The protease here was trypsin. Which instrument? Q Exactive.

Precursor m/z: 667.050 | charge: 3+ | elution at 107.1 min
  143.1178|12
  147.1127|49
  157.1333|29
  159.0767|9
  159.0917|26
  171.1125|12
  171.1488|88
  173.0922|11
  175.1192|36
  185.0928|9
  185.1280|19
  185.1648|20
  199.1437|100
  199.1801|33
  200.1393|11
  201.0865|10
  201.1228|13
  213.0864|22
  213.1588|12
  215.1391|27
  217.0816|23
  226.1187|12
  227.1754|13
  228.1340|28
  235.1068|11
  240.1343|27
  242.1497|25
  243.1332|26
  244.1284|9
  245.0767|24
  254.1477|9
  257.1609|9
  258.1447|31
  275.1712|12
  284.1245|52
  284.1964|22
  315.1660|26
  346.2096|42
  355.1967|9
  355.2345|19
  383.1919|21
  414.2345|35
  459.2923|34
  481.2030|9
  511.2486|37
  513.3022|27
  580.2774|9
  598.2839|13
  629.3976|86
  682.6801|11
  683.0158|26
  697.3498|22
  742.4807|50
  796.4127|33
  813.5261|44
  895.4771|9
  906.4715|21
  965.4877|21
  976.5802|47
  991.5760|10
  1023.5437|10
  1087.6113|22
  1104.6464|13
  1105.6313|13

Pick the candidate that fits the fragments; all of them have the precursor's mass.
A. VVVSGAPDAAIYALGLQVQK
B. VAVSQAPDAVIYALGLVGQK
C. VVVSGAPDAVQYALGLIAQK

Answer: C
The matched b and y ions number 5 for A, 3 for B and 13 for C.

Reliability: 90%
Marked peaks:
143.1178: int(AV-CO)
147.1127: y1
157.1333: int(AL-CO)
171.1125: int(AV)
171.1488: a2
185.0928: int(PD-CO)
185.1280: int(AL)
199.1437: b2
199.1801: int(LI-CO)
200.1393: int(VQ-CO)
213.0864: int(PD)
226.1187: int(GAP)
227.1754: int(LI)
228.1340: int(VQ)
235.1068: int(YA)
242.1497: int(ALG)
244.1284: int(VSG)
257.1609: y2-H2O
258.1447: y2-NH3
275.1712: y2
284.1245: int(APD)
284.1964: int(LGL)
315.1660: int(VSGA)
346.2096: y3
355.2345: int(ALGL)
383.1919: int(PDAV)
459.2923: y4
511.2486: int(PDAVQ)
513.3022: b6
629.3976: y6
742.4807: y7
796.4127: b9
813.5261: y8
976.5802: y9
1023.5437: b11
1087.6113: y10-NH3
1104.6464: y10